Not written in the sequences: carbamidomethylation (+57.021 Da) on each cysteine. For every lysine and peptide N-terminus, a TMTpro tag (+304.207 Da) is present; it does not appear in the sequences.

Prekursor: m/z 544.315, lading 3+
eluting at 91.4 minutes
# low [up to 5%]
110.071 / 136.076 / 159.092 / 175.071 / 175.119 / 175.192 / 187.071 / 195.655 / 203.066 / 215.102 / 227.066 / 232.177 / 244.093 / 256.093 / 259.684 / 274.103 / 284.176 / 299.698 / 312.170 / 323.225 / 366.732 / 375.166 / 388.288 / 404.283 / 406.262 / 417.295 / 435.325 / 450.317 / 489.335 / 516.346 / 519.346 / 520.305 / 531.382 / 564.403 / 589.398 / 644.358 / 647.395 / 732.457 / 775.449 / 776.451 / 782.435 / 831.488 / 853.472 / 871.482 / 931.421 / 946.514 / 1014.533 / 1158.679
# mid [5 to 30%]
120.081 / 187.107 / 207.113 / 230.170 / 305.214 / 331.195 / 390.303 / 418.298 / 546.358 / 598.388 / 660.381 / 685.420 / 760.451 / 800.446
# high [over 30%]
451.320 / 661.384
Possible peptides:
- LQDVADSFK - almost certain
Monoisotopic mass: 1629.9223 Da
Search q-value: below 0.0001
Observed mass: 1629.923 Da
Order not shown by the fragments: none
Fragment ions:
y1	451.320
y2	598.388
y2^2	299.698
y3	685.420
y4	800.446
y5	871.482
b1	418.298
b2	546.358
b3	661.384
b4	760.451
b5	831.488
b6	946.514
y4-H2O	782.435
y5-H2O	853.472
b3-NH3	644.358
a1	390.303
a4	732.457
int DS-CO	175.071
int AD	187.071
int DV-CO	187.107
int DS	203.066
int DV	215.102
int QD	244.093
int ADS-H2O	256.093
int ADS	274.103
Imm-F	120.081
intact tag	305.214

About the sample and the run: The material is from Mus musculus. Sample conditions: material: chondrocytes; extract: total protein (unenriched); fraction: 06. The peptides result from digestion with trypsin. The instrument in this experiment was Orbitrap Fusion Lumos.